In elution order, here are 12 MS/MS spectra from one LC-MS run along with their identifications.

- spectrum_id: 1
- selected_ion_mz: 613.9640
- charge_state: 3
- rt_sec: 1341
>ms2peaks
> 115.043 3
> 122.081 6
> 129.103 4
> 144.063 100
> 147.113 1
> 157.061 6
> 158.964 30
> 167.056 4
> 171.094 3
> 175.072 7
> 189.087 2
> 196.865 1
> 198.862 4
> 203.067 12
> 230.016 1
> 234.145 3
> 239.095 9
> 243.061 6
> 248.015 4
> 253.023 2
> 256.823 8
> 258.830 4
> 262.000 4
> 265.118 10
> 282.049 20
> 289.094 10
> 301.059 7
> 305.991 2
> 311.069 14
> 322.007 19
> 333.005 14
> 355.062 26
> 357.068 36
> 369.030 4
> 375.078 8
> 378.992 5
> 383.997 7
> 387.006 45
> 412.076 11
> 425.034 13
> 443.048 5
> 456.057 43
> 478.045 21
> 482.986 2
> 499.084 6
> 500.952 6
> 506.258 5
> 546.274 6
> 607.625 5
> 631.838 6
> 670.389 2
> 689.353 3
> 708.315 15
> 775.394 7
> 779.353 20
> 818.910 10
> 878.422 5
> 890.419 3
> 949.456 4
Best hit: SDSTADKGKAVASDGSQSK selected as M+1 0.99
Mods: none; Bonds covered: 11 of 18; Precursor neutral mass: 1838.870 Da (M+1 peak)
Explained peaks:
mz,ion
147.113,y1
234.145,y2
506.258,y5
708.315,y7
779.353,y8
878.422,y9
949.456,y10
631.838,y13++
689.353,y14++
775.394,y16++
818.910,y17++
546.274,y17+++
203.067,b2
890.419,b9
129.103,y1-H2O
175.072,a2
607.625,precursor-H2O+++

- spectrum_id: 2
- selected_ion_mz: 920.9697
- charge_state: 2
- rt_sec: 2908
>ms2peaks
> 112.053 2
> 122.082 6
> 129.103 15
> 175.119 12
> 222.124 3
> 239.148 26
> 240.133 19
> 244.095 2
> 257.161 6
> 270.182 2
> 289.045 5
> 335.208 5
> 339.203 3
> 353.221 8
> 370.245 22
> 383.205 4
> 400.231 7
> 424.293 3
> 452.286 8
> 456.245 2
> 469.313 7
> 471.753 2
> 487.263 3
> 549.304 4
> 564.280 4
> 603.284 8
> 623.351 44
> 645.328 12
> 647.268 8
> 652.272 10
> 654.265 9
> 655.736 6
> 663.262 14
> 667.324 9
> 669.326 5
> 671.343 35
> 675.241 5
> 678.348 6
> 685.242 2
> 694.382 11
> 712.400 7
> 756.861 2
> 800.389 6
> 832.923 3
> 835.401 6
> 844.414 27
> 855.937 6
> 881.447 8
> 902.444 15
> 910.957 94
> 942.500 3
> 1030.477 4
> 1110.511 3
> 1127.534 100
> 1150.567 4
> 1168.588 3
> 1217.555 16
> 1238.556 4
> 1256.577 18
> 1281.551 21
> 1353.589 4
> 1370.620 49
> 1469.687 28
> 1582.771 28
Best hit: QKLVNEPETEPSSPQR selected as M+2 0.99
Mods: none; Bonds covered: 12 of 15; Precursor neutral mass: 1839.925 Da (M+2 peak)
Explained peaks:
mz,ion
175.119,y1
400.231,y3
487.263,y4
671.343,y6
800.389,y7
1030.477,y9
1127.534,y10
1256.577,y11
1370.620,y12
1469.687,y13
1582.771,y14
855.937,y15++
257.161,b2
370.245,b3
469.313,b4
712.400,b6
1168.588,b10
383.205,y3-NH3
1110.511,y10-NH3
1238.556,y11-H2O
1353.589,y12-NH3
239.148,b2-H2O
240.133,b2-NH3
353.221,b3-NH3
452.286,b4-NH3
1150.567,b10-H2O
910.957,precursor-H2O++
244.095,int(NE)
456.245,int(LVNE)

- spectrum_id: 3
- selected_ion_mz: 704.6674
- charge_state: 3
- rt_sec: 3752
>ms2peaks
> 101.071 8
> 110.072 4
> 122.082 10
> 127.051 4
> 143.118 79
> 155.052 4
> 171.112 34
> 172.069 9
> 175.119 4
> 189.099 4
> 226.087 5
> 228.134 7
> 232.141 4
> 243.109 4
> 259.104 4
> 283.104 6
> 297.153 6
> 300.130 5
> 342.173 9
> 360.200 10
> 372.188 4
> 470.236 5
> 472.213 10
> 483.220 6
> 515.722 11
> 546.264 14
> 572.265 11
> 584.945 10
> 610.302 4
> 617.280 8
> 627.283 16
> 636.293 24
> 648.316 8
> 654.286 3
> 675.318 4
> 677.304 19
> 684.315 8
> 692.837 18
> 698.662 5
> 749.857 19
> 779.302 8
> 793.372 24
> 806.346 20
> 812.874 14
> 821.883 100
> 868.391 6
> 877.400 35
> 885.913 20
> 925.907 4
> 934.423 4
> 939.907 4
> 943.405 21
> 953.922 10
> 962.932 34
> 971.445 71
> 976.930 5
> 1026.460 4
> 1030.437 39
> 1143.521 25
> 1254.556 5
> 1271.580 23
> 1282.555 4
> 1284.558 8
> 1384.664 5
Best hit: AVGNQGSNIQLSHEMGEQGR 0.99
Mods: none; Bonds covered: 17 of 19; Precursor neutral mass: 2110.980 Da; Cleavage: one end was not made by the enzyme
Explained peaks:
mz,ion
175.119,y1
232.141,y2
360.200,y3
546.264,y5
677.304,y6
806.346,y7
943.405,y8
1030.437,y9
515.722,y9++
1143.521,y10
572.265,y10++
1271.580,y11
636.293,y11++
1384.664,y12
692.837,y12++
749.857,y13++
793.372,y14++
821.883,y15++
885.913,y16++
971.445,y18++
171.112,b2
228.134,b3
342.173,b4
470.236,b5
1254.556,y11-NH3
627.283,y11-H2O++
684.315,y12-NH3++
812.874,y15-H2O++
877.400,y16-NH3++
934.423,y17-NH3++
962.932,y18-NH3++
868.391,b17-NH3++
143.118,a2
698.662,precursor-H2O+++
243.109,int(NQ)
259.104,int(GSN)
300.130,int(GNQ)
372.188,int(GSNI)
101.071,Q immonium
110.072,H immonium

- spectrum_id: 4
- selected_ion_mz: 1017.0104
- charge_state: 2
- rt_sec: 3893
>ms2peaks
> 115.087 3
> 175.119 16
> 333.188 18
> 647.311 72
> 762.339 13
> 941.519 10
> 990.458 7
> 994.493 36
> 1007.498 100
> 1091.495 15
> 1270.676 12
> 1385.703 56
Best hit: SGRLNATQLTVEDNAEASR selected as M+1 0.90
Mods: none; Bonds covered: 6 of 18; Precursor neutral mass: 2032.006 Da (M+1 peak)
Explained peaks:
mz,ion
175.119,y1
333.188,y3
647.311,y6
762.339,y7
990.458,y9
1091.495,y10
941.519,b9
1270.676,b12
1385.703,b13
1007.498,precursor-H2O++

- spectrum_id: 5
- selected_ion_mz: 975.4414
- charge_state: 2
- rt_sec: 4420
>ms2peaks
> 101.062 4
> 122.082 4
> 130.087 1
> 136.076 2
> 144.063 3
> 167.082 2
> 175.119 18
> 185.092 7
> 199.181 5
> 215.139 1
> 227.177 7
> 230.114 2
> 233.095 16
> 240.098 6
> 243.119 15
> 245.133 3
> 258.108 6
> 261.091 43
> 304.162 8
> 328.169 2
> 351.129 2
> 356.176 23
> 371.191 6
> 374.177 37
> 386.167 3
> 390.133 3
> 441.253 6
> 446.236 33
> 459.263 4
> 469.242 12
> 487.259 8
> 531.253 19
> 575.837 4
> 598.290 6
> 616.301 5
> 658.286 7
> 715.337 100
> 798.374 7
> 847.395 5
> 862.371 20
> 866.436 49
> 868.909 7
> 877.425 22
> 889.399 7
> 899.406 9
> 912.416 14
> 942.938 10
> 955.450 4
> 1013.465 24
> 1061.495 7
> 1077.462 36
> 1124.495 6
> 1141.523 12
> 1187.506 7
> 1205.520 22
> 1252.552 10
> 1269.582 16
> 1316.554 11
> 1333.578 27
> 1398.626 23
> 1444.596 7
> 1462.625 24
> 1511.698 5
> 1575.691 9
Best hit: EMLLEQQTNM[Oxidation]PGDAAER selected as M+1 0.99
Mods: oxidation on M10; Bonds covered: 11 of 16; Precursor neutral mass: 1948.868 Da (M+1 peak)
Explained peaks:
mz,ion
175.119,y1
304.162,y2
446.236,y4
715.337,y7
862.371,y8
1077.462,y10
1205.520,y11
1333.578,y12
1462.625,y13
261.091,b2
374.177,b3
487.259,b4
616.301,b5
798.374,y8-CH4SO
912.416,y9-CH4SO
1013.465,y10-CH4SO
1141.523,y11-CH4SO
1187.506,y11-H2O
1269.582,y12-CH4SO
1316.554,y12-NH3
658.286,y12-H2O++
1398.626,y13-CH4SO
598.290,b5-H2O
955.450,b8-H2O
233.095,a2
459.263,a4
942.938,precursor-CH4SO++
199.181,int(LL-CO)
227.177,int(LL)
230.114,int(QT)
240.098,int(EQ-H2O)
245.133,int(ML)
258.108,int(EQ)
371.191,int(LEQ)
386.167,int(EQQ)

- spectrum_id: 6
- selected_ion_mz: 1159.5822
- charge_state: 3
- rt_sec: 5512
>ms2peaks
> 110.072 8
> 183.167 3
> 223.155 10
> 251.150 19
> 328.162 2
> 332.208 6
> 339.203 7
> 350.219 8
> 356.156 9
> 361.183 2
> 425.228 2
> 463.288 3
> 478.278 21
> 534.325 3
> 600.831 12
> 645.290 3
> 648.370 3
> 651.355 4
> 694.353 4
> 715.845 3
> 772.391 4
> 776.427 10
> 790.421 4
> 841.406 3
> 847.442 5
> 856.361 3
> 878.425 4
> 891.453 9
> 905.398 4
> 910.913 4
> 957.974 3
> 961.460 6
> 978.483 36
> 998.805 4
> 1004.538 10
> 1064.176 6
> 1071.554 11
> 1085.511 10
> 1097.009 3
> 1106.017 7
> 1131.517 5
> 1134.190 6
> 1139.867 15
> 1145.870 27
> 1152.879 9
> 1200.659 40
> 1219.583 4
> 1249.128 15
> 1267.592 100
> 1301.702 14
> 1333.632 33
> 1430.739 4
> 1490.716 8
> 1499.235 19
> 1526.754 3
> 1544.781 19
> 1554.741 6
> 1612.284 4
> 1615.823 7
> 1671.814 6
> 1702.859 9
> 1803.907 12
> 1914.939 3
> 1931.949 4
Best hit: HLVQPTNGMPSGNPLQTSANETPVLDQNASTKK selected as M+2 0.99
Mods: none; Bonds covered: 23 of 32; Precursor neutral mass: 3475.725 Da (M+2 peak)
Explained peaks:
mz,ion
463.288,y4
534.325,y5
648.370,y6
776.427,y7
891.453,y8
1004.538,y9
1200.659,y11
600.831,y11++
1301.702,y12
651.355,y12++
1430.739,y13
1544.781,y14
1615.823,y15
1702.859,y16
1803.907,y17
1071.554,y20++
1249.128,y24++
1499.235,y29++
251.150,b2
350.219,b3
478.278,b4
790.421,b7
847.442,b8
978.483,b9
1219.583,b12
1333.632,b13
715.845,b14++
772.391,b15++
1671.814,b16
1914.939,y18-NH3
957.974,y18-NH3++
1490.716,y29-NH3++
1554.741,y30-NH3++
332.208,b3-H2O
961.460,b9-NH3
1526.754,b15-NH3
878.425,b17-NH3++
223.155,a2
339.203,int(PLQ)
356.156,int(PSGN)
110.072,H immonium

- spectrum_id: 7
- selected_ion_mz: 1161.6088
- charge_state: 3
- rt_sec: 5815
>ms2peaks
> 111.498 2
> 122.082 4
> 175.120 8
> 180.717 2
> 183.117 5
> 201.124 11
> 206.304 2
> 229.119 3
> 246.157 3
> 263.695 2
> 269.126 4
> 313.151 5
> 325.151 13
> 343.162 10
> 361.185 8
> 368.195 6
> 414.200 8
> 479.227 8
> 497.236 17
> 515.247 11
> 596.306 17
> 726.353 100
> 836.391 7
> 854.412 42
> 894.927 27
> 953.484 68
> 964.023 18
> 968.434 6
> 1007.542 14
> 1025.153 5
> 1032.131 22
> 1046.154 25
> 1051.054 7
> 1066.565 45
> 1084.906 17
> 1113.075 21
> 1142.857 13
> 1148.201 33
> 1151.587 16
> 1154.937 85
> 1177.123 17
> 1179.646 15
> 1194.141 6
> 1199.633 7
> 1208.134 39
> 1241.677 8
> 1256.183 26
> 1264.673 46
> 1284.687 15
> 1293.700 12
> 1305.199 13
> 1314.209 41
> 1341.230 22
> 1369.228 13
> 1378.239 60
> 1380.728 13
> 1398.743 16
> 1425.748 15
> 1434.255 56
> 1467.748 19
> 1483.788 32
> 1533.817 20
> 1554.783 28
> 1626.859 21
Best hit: EVNATVADLSKKPSKNMLSSSNLIVQPGGPGGER selected as M+2 0.99
Mods: none; Bonds covered: 22 of 33; Precursor neutral mass: 3481.805 Da (M+2 peak)
Explained peaks:
mz,ion
175.120,y1
361.185,y3
726.353,y8
854.412,y9
953.484,y10
1066.565,y11
1179.646,y12
1293.700,y13
1380.728,y14
1467.748,y15
1554.783,y16
1113.075,y22++
1177.123,y23++
1284.687,y25++
1341.230,y26++
1398.743,y27++
1434.255,y28++
1626.859,y32++
1084.906,y32+++
229.119,b2
343.162,b3
414.200,b4
515.247,b5
964.023,b18++
1007.542,b19++
1051.054,b20++
1151.587,b22++
1208.134,b23++
1264.673,b24++
1314.209,b25++
1378.239,b26++
1483.788,b29++
1425.748,y28-NH3++
325.151,b3-H2O
497.236,b5-H2O
596.306,b6-H2O
1199.633,b23-NH3++
1305.199,b25-H2O++
1369.228,b26-H2O++
201.124,a2
1154.937,precursor-H2O+++
269.126,int(GGPG)

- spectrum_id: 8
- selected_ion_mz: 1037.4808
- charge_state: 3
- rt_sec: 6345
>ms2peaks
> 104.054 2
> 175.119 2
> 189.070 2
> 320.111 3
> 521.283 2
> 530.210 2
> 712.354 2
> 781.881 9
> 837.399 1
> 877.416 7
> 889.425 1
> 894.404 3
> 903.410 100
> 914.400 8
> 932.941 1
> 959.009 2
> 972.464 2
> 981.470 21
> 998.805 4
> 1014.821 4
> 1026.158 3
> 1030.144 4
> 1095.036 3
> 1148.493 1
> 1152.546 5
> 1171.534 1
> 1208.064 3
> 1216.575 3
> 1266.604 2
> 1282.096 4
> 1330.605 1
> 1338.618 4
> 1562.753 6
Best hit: MGMLNMQDLNPSSQPQASSSKPSGDQFAR selected as M+1 0.99
Mods: none; Bonds covered: 14 of 28; Precursor neutral mass: 3109.421 Da (M+1 peak)
Explained peaks:
mz,ion
175.119,y1
521.283,y4
877.416,y8
1266.604,y12
1562.753,y15
781.881,y15++
889.425,y17++
932.941,y18++
981.470,y19++
1095.036,y21++
1152.546,y22++
1216.575,y23++
1282.096,y24++
189.070,b2
320.111,b3
1148.493,b10
837.399,y16-NH3++
972.464,y19-H2O++
1208.064,y23-NH3++
1330.605,y25-NH3++
530.210,b5-NH3
104.054,M immonium

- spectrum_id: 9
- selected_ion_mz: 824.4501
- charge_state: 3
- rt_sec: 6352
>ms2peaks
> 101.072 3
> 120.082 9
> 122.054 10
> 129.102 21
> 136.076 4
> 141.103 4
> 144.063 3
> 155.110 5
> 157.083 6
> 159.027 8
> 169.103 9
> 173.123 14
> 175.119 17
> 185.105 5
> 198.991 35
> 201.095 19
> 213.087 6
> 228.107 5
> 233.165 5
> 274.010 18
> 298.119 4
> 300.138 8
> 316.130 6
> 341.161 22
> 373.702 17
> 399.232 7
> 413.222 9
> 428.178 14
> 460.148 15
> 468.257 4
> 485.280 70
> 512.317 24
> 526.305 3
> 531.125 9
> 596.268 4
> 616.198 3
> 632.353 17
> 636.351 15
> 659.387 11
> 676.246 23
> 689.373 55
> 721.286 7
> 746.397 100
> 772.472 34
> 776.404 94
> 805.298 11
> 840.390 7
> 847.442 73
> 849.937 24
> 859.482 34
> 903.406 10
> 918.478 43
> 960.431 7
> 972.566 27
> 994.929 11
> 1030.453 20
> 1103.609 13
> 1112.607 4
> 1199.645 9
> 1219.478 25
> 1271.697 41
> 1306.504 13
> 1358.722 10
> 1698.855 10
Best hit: FLKAGAAIPDQSPAMIIPSQMKR selected as M+1 0.90
Mods: none; Bonds covered: 9 of 22; Precursor neutral mass: 2470.328 Da (M+1 peak)
Explained peaks:
mz,ion
175.119,y1
746.397,y6
373.702,y6++
859.482,y7
972.566,y8
1103.609,y9
1271.697,y11
636.351,y11++
1358.722,y12
1698.855,y15
849.937,y15++
659.387,b7
772.472,b8
1112.607,b11
1199.645,b12
233.165,a2
300.138,int(PAM)
413.222,int(PAMI)
428.178,int(PDQS)
526.305,int(PAMII)
596.268,int(PDQSPA)
101.072,Q immonium
120.082,F immonium

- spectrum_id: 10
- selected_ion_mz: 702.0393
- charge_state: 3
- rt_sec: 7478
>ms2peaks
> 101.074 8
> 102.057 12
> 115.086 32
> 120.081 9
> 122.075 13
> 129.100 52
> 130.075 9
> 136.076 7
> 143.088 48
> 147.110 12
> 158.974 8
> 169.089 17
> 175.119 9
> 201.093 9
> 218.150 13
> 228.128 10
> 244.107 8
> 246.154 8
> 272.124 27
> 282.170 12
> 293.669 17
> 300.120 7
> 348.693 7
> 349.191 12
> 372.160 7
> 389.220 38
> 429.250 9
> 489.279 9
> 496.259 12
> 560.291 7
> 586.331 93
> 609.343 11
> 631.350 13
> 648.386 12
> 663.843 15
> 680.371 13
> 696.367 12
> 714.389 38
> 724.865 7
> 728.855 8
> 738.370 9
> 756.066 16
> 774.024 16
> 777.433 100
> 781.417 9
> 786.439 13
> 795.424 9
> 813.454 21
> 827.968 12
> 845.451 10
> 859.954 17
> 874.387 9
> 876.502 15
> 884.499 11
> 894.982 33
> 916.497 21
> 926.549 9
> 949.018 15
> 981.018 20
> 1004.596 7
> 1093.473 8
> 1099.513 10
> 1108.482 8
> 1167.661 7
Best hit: AAELM[Oxidation]FEKYKVPALFMAK selected as M+1 0.99
Mods: oxidation on M5; Bonds covered: 14 of 17; Precursor neutral mass: 2103.096 Da (M+1 peak)
Explained peaks:
mz,ion
147.110,y1
218.150,y2
349.191,y3
496.259,y4
609.343,y5
777.433,y7
389.220,y7++
876.502,y8
1004.596,y9
1167.661,y10
648.386,y11++
786.439,y13++
859.954,y14++
916.497,y15++
981.018,y16++
272.124,b3
1099.513,b9
663.843,b11++
884.499,y15-CH4SO++
949.018,y16-CH4SO++
795.424,b14-H2O++
115.086,a2
680.371,precursor-CH4SO+++
429.250,int(PALF)
560.291,int(PALFM)
120.081,F immonium
136.076,Y immonium

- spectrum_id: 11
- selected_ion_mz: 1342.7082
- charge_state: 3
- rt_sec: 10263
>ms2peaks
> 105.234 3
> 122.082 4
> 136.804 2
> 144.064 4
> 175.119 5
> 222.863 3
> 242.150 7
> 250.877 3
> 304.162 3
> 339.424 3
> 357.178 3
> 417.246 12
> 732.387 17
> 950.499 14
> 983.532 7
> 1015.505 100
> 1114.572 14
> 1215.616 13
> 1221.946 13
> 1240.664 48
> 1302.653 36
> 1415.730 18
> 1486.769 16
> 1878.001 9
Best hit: AGLIGETRGQGSLPALENISFGQLQALSTVPADSLDLER selected as M+2 0.90
Mods: none; Bonds covered: 14 of 38; Precursor neutral mass: 4025.103 Da (M+2 peak)
Explained peaks:
mz,ion
175.119,y1
304.162,y2
417.246,y3
732.387,y6
1015.505,y9
1114.572,y10
1215.616,y11
1302.653,y12
1415.730,y13
1486.769,y14
242.150,b3
983.532,b10
1240.664,b13
1878.001,b19
357.178,int(LEN)

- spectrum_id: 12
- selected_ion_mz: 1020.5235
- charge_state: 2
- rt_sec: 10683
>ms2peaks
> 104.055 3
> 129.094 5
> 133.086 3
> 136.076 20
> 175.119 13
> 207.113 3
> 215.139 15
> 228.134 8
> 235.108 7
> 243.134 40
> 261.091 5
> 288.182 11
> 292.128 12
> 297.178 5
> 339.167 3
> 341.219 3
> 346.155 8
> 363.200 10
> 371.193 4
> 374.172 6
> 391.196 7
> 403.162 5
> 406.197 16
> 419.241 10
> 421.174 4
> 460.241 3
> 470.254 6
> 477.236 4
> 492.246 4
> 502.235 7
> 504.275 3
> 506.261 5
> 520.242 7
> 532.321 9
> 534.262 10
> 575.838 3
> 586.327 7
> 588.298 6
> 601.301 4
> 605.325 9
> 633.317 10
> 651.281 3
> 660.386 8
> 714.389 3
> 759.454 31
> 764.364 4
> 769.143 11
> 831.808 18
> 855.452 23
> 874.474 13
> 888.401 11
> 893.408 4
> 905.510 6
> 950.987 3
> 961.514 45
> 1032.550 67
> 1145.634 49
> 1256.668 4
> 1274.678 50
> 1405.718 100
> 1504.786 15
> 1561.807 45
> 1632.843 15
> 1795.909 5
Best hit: LEYAGVMELASDVQLMLR selected as M+2 0.99
Mods: none; Bonds covered: 14 of 17; Precursor neutral mass: 2039.032 Da (M+2 peak)
Explained peaks:
mz,ion
175.119,y1
419.241,y3
660.386,y5
759.454,y6
874.474,y7
961.514,y8
1032.550,y9
1145.634,y10
1274.678,y11
1405.718,y12
1504.786,y13
1561.807,y14
1632.843,y15
1795.909,y16
243.134,b2
406.197,b3
477.236,b4
764.364,b7
893.408,b8
1256.668,y11-H2O
215.139,a2
207.113,int(YA-CO)
228.134,int(VQ)
235.108,int(YA)
261.091,int(ME)
292.128,int(YAG)
341.219,int(VQL)
374.172,int(MEL)
391.196,int(YAGV)
421.174,int(EYAG)
104.055,M immonium
136.076,Y immonium

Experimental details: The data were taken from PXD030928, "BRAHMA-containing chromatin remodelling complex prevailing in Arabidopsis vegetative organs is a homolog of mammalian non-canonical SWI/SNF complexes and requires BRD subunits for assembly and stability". Sampled organism(s): Arabidopsis thaliana. Conditions of this sample: strain: Col-0; extract: GFP-Trap immunoprecipitate, on-bead tryptic digest. Digestion protease: trypsin. These spectra were measured on Orbitrap Exploris 480.